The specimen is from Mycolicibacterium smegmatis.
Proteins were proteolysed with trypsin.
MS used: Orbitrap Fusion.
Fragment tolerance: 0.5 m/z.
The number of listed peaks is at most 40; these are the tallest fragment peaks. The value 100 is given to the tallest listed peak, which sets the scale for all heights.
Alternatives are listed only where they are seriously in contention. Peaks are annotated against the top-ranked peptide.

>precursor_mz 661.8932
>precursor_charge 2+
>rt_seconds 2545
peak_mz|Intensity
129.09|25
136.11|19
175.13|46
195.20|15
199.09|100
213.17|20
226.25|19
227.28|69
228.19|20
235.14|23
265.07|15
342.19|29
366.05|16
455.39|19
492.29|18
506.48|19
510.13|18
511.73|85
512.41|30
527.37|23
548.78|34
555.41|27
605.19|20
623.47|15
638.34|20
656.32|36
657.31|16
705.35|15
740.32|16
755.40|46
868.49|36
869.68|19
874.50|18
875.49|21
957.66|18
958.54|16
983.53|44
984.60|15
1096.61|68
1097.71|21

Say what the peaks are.
| m/z | ion |
|---|---|
| 527.37 | y4 |
| 656.32 | y5 +E |
| 755.40 | y6 +V |
| 868.49 | y7 +L |
| 983.53 | y8 +D |
| 492.29 | y8 2+ |
| 1096.61 | y9 +L |
| 548.78 | y9 2+ |
| 227.28 | b2 +IL |
| 455.39 | b4 +LD |
| 129.09 | y1-H2O |
| 638.34 | y5-H2O |
| 199.09 | a2 |
| 657.31 | y5 M+1 |
| 869.68 | y7 M+1 |
| 984.60 | y8 M+1 |
| 1097.71 | y9 M+1 |

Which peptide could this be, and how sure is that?
ILLDLVESHRK, high, 99%

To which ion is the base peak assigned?
m/z 199.09: a2, the first 2 residues (IL), charge 1+, minus CO.

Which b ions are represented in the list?
b2 and b4.

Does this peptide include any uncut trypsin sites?
1: after R10.